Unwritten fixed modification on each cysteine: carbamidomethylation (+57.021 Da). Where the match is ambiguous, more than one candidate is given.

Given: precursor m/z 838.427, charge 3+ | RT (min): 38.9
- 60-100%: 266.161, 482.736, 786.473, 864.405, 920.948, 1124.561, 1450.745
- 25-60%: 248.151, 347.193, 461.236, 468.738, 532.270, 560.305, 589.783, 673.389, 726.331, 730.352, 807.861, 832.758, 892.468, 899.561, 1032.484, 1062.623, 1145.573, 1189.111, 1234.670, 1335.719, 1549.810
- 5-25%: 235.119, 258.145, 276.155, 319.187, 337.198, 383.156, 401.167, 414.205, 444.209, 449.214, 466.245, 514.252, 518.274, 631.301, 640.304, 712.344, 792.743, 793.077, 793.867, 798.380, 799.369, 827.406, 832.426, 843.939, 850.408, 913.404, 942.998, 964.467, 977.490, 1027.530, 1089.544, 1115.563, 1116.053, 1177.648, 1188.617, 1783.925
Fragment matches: b8++ = 482.736, b2 = 266.161, y20++ = 1124.561, y13 = 1450.745, b15++ = 864.405, b16++ = 920.948, y7 = 786.473, y16++ = 892.468, y4 = 461.236, b14++ = 807.861, y5 = 560.305, y6 = 673.389, b10++ = 589.783, b9++ = 532.270, b13++ = 726.331, b2-H2O = 248.151, p-NH3+++ = 832.758, b6 = 730.352, y21++ 13C = 1189.111, y14 = 1549.810, y12 = 1335.719, y11 = 1234.670, y9 = 1062.623, y3 = 347.193, y8 = 899.561, b17++ = 977.490, internal PH = 235.119, p-H2O+++ = 832.426, y21++ = 1188.617, y2 = 276.155, y21+++ 13C = 793.077, y15++ = 843.939, b7++ = 414.205, y2-H2O = 258.145, y20-NH3++ = 1116.053, y17++ = 942.998, b4-NH3 = 449.214, b6-H2O = 712.344, b11++ = 640.304, b7 = 827.406, b8 = 964.467, y10 = 1177.648, b3 = 337.198, b3-H2O = 319.187, b4 = 466.245, y16 = 1783.925, y4-NH3 = 444.209, y21+++ = 792.743, b11-H2O++ = 631.301, y20-H2O++ = 1115.563
Peptide call: HKAEYTPHVDTGDYIIIVNAEK, 0.99
Modified residues: none
Molecular formula: C113H173N29O36
Intensity explained: 86%
Protein match: Large ribosomal subunit protein uL13 (rplM, Q7N078)
Taxon: Photorhabdus laumondii
Neutral mass: 2512.259 Da

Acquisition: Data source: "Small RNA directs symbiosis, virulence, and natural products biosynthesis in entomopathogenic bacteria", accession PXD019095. Sample organism: Photorhabdus laumondii. Digest: trypsin. Source instrument: Q Exactive.